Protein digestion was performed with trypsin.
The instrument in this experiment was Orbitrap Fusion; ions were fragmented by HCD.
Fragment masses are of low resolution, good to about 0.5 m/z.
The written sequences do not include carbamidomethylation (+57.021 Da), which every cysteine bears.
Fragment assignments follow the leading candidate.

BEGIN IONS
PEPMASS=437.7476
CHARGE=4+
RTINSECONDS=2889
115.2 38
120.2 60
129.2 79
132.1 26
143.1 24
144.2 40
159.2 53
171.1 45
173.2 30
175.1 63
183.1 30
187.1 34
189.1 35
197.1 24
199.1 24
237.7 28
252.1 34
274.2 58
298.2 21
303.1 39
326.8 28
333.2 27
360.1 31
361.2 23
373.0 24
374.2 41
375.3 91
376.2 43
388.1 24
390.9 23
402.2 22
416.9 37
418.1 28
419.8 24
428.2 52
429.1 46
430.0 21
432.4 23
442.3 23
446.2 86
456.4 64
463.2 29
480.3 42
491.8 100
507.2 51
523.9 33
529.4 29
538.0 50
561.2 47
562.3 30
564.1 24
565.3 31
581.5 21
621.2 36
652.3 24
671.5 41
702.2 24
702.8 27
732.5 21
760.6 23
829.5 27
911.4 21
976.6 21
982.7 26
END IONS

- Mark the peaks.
  175.1 → y1
274.2 → y2
375.3 → y3
446.2 → y4
561.2 → y5
523.9 → y9^2
581.5 → y10^2
388.1 → y10^3
237.7 → b4^2
538.0 → b9^2
652.3 → b11^2
120.2 → immonium F

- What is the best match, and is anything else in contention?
  KVVFLDRESLDATVR
ID confidence: secure

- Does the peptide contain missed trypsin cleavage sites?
  The enzyme failed to cut after K1 and R7, giving a count of 2.

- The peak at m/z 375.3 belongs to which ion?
  mz=375.3; ion=y3; description=the last 3 residues (TVR), charge 1+

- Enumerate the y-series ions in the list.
  y1, y2, y3, y4, y5, y9 and y10.

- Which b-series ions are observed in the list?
  b4, b9 and b11.